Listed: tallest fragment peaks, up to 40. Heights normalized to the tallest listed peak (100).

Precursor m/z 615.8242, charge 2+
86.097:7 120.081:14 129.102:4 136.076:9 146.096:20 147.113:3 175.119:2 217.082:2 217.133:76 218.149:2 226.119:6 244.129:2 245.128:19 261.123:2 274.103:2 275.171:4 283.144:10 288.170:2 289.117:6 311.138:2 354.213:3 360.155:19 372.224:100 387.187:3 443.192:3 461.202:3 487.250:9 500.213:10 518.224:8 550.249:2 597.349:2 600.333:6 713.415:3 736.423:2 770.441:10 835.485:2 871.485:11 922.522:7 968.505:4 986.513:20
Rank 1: [Delta:H(2)C(2)]-AFDTGLIDPGAK
How sure: good, 85%
Close rivals: -
Modifications: an acetaldehyde adduct on the N-terminus
Calculated mass: 1229.6292 Da
Precursor error: +3.8 ppm
Source protein: Putative blue (Type 1) copper domain protein (NVIE_027550, A0A060HVG4)
Residues: 128-139
Organism: Nitrososphaera viennensis
Residues the ladder does not order: A1-F2
Peaks accounted for: 147.113: y1, 218.149: y2, 275.171: y3, 372.224: y4, 487.250: y5, 600.333: y6, 713.415: y7, 770.441: y8, 871.485: y9, 986.513: y10, 245.128: b2, 360.155: b3, 461.202: b4, 518.224: b5, 129.102: y1-H2O, 354.213: y4-H2O, 968.505: y10-H2O, 443.192: b4-H2O, 500.213: b5-H2O, 217.133: a2, 217.082: internal DT, 226.119: internal PGA, 274.103: internal DTG, 387.187: internal DTGL, 86.097: L/I immonium, 120.081: F immonium

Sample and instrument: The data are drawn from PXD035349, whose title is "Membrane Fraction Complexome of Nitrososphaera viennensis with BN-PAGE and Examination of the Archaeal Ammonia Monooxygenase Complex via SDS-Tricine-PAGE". The sample comes from Nitrososphaera viennensis EN76. Sample conditions: strain: EN76; material: membrane fraction; medium: freshwater medium with ammonium chloride and pyruvate; setting: continuous bioreactor culture; extract: n-dodecyl-beta-D-maltoside solubilised membrane proteins, gel bands. Proteolysis: trypsin. Source instrument: Q Exactive HF. Where isotope peaks gave a fragment's charge, it was converted to its singly charged m/z.